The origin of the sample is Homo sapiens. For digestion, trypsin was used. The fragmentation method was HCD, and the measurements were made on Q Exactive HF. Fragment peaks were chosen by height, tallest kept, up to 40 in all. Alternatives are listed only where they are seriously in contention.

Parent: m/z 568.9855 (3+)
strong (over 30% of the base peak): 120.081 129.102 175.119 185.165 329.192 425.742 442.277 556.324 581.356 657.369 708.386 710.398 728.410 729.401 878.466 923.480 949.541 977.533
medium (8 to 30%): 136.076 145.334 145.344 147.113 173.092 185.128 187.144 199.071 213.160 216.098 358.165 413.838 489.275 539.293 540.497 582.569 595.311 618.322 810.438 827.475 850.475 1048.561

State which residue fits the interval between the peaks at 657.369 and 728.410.
For a gap of 71.041, the match is alanine (A), with residue mass 71.037.

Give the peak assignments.
173.092 = internal AT; 175.119 = y(1); 185.165 = internal LV-CO; 213.160 = internal LV; 216.098 = internal TN; 329.192 = y(3); 442.277 = y(4); 489.275 = b(9)++; 539.293 = b(5); 556.324 = y(5); 657.369 = y(6); 710.398 = y(13)++; 728.410 = y(7); 810.438 = y(8)-NH3; 827.475 = y(8); 850.475 = a(8); 878.466 = b(8); 949.541 = a(9); 977.533 = b(9); 1048.561 = b(10)

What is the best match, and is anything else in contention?
GDLPREPLVATNLPGR [almost certain, 99%]